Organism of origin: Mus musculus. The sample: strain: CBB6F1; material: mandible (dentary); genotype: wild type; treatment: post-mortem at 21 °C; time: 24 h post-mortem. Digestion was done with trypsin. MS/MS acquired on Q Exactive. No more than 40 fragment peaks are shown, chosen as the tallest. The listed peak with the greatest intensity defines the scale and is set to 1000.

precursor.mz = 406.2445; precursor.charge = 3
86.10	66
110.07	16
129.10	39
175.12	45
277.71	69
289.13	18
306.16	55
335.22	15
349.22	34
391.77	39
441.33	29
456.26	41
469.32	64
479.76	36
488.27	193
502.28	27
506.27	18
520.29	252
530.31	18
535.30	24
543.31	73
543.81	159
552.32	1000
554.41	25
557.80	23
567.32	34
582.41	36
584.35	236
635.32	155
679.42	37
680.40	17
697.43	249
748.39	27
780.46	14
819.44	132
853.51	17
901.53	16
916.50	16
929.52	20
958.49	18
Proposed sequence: IKRALDLTMR
Certainty: confident, 99%
Modified residues: none
Cleavages seen: 8 of 9
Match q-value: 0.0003
Protein: Cytochrome b-c1 complex subunit 7 (Uqcrb, Q9D855)
Residues: 63-72
Precursor neutral mass: 1215.712 Da
Interpreted peaks: 175.12 = y1; 306.16 = y2; 520.29 = y4; 635.32 = y5; 748.39 = y6; 819.44 = y7; 488.27 = y8²⁺; 552.32 = y9²⁺; 469.32 = b4; 582.41 = b5; 697.43 = b6; 349.22 = b6²⁺; 289.13 = y2-NH3; 502.28 = y4-H2O; 479.76 = y8-NH3²⁺; 543.31 = y9-H2O²⁺; 543.81 = y9-NH3²⁺; 441.33 = a4; 554.41 = a5; 456.26 = int(RALD); 86.10 = L/I immonium